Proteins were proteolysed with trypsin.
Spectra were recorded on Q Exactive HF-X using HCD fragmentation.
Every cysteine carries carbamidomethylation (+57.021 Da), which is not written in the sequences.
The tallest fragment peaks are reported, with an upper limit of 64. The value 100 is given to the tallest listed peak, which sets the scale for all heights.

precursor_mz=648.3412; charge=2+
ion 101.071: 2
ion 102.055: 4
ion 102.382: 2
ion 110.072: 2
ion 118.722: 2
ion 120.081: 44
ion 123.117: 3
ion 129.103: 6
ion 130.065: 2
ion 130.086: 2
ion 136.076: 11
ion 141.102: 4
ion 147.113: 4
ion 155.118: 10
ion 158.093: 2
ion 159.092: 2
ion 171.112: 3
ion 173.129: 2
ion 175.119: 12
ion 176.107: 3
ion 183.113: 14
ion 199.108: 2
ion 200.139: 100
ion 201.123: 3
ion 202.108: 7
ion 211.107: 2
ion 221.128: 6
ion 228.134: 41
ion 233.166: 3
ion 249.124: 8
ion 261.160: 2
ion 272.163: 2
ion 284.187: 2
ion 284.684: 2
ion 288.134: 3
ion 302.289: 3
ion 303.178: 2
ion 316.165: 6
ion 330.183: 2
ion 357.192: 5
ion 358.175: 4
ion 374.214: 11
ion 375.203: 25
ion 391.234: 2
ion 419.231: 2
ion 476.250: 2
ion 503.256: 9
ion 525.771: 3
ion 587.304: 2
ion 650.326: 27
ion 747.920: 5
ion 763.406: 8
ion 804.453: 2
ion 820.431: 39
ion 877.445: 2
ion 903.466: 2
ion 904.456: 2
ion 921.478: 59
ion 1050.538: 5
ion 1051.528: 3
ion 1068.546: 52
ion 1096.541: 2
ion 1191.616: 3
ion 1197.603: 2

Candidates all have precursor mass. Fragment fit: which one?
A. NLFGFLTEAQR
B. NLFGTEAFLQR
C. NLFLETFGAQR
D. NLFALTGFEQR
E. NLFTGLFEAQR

Choice E (NLFTGLFEAQR).

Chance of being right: 99%
Fragment matches: y1 = 175.119, y2 = 303.178, y3 = 374.214, y4 = 503.256, y5 = 650.326, y6 = 763.406, y7 = 820.431, y8 = 921.478, y9 = 1068.546, b2 = 228.134, b3 = 375.203, b4 = 476.250, y1-NH3 = 158.093, y8-H2O = 903.466, y9-H2O = 1050.538, y9-NH3 = 1051.528, y9-H2O++ = 525.771, b2-NH3 = 211.107, b3-H2O = 357.192, b3-NH3 = 358.175, b8-H2O = 904.456, a2 = 200.139, internal GL = 171.112, internal FT-CO = 221.128, internal LF-CO = 233.166, internal FT = 249.124, internal LF = 261.160, internal TGL = 272.163, internal LFTG = 419.231, imm. Q = 101.071, imm. E = 102.055, imm. F = 120.081